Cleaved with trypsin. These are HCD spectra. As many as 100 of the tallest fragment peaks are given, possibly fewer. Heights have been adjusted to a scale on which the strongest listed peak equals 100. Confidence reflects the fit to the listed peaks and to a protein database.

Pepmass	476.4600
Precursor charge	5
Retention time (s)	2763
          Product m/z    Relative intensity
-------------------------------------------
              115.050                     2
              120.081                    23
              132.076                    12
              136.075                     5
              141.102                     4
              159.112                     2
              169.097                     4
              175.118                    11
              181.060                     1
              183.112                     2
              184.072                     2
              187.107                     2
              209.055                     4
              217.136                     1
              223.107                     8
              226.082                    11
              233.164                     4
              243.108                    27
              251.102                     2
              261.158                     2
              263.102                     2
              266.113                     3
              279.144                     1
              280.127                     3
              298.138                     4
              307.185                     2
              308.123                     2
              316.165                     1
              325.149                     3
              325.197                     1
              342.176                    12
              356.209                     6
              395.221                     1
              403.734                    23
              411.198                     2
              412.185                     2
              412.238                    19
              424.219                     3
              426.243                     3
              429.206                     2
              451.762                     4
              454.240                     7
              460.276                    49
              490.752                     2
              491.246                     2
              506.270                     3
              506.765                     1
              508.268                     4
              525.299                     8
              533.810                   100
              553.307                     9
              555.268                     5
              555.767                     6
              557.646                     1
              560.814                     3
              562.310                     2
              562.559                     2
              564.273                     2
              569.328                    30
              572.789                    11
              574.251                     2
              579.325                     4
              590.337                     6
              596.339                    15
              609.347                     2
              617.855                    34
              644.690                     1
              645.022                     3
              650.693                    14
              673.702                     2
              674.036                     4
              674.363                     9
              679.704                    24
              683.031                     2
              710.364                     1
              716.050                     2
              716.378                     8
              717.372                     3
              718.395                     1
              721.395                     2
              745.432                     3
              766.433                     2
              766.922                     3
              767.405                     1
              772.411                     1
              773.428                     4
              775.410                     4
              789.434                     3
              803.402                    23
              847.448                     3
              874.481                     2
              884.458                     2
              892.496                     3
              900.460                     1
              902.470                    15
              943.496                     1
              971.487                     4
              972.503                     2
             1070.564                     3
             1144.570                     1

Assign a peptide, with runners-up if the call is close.
NQVSYVRPAEPAFLARFKER
Confidence: almost certain, 99%

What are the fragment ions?
- Imm-F, 120.081
- Imm-Y, 136.075
- int PA-CO, 141.102
- int VS-CO, 159.112
- int PA, 169.097
- y1, 175.118
- int VS, 187.107
- int SY-CO, 223.107
- b2-NH3, 226.082
- int FL-CO, 233.164
- b2, 243.108
- int SY, 251.102
- int FL, 261.158
- int PAE-H2O, 280.127
- int PAE, 298.138
- y7^3, 307.185
- int PAF, 316.165
- b3-NH3, 325.149
- int RPA, 325.197
- b3, 342.176
- y8^3, 356.209
- y6-NH3^2, 395.221
- y6^2, 403.734
- b4-H2O, 411.198
- b4-NH3, 412.185
- y10^3, 412.238
- b7^2, 424.219
- b4, 429.206
- y7-NH3^2, 451.762
- int RPAE, 454.240
- y7^2, 460.276
- int SYVR, 506.270
- b9^2, 508.268
- y8-NH3^2, 525.299
- y8^2, 533.810
- y9-NH3^2, 560.814
- b10-NH3^2, 564.273
- y9^2, 569.328
- b10^2, 572.789
- y4, 579.325
- y15^3, 596.339
- y10-NH3^2, 609.347
- y10^2, 617.855
- y16^3, 650.693
- y17^3, 679.704
- y5-NH3, 718.395
- y6-NH3, 789.434
- b10, 1144.570

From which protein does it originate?
Uncharacterized protein KIAA1143 (KIAA1143, Q96AT1), residues 5 to 24.

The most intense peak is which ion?
m/z: 533.810 | Ion: y8^2 | Description: the last 8 residues (FLARFKER), charge 2+

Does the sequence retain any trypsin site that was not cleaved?
2 missed: after R16 and K18.

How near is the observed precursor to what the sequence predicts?
The calculated m/z is 476.4604, so the error is -0.8 ppm.